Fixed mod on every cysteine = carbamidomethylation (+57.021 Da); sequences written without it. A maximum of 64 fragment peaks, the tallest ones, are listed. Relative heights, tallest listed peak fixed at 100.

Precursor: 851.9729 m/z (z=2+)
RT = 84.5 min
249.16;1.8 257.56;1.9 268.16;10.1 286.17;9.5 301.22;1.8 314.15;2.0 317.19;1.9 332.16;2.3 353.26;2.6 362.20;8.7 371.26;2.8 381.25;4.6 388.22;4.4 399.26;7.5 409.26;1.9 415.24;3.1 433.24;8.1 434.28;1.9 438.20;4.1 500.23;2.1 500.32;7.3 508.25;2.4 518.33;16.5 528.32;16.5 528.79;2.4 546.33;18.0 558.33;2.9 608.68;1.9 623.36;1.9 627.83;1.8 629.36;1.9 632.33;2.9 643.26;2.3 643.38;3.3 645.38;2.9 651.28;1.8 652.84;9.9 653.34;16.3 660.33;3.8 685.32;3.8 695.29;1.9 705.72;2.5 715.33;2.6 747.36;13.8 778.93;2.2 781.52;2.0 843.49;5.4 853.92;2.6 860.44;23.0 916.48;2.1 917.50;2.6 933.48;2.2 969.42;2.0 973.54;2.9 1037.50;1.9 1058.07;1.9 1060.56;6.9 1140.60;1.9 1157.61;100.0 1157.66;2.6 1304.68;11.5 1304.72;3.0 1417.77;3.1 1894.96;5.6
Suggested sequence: LATLFPSLISEENLR - 99%
Modified residues: none | Elemental formula: C77H127N19O24 | Calculated monoisotopic mass: 1701.9301 Da | Error: +0.7 ppm | Explained intensity: 70% | Neutral mass: 1701.931 Da
Matched peaks: b3-H2O 268.16, b3 286.17, internal TLF 362.20, a4 371.26, b4-H2O 381.25, b4 399.26, internal ATLF 433.24, a5 518.33, b5-H2O 528.32, b5 546.33, b6 643.38, y11++ 652.84, y5 660.33, y6 747.36, b8 843.49, y7 860.44, y8 973.54, y9 1060.56, y10-NH3 1140.60, y10 1157.61, y11 1304.68, y12 1417.77

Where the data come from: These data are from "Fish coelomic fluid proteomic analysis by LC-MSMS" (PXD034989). Proteolytic enzyme: trypsin. Data acquired on timsTOF Pro.